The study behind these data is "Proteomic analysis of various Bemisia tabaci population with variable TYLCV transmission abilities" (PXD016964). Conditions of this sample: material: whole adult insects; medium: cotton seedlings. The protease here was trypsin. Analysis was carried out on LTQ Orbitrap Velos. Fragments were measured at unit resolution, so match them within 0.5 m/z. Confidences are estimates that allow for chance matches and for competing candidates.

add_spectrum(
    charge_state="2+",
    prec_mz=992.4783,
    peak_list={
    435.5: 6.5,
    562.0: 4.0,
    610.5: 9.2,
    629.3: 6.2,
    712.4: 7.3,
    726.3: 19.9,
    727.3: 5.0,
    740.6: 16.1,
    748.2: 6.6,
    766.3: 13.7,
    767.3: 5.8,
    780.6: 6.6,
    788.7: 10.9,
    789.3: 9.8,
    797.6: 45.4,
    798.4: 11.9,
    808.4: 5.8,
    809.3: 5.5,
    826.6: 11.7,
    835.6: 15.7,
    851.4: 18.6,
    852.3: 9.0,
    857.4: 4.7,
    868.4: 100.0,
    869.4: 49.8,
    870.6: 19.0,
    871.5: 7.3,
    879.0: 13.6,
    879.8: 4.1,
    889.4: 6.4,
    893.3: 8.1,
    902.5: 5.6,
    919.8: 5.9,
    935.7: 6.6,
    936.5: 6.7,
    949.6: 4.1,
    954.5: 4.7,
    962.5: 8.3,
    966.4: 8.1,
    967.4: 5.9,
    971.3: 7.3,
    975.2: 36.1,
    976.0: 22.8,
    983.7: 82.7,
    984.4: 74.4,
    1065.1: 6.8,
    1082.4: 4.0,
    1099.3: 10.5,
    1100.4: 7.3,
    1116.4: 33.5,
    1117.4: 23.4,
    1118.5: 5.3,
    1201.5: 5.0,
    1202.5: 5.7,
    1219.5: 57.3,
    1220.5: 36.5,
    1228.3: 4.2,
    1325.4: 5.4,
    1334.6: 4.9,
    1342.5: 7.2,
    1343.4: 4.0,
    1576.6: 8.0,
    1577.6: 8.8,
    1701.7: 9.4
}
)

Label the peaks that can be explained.
y3 435.5 | y6 868.4 | y8 1082.4 | y12^2 797.6 | y13^2 879.0 | y14^2 935.7 | b7 902.5 | b9 1116.4 | y6-NH3 851.4 | y7-NH3 966.4 | y10-NH3 1342.5 | y12-NH3 1576.6 | b9-NH3 1099.3 | precursor-H2O^2 983.7 | y6-NH3 isotope 852.3 | y6 isotope 869.4 | y7-NH3 isotope 967.4 | b9-NH3 isotope 1100.4 | b9 isotope 1117.4 | y10-NH3 isotope 1343.4 | y12-NH3 isotope 1577.6

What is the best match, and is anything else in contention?
NIYPHNYVDYNRYPR
Reliability: near certain

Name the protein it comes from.
Myofilin (BEMITA_LOCUS5618, A0A9P0AAH1), residues 101 to 115.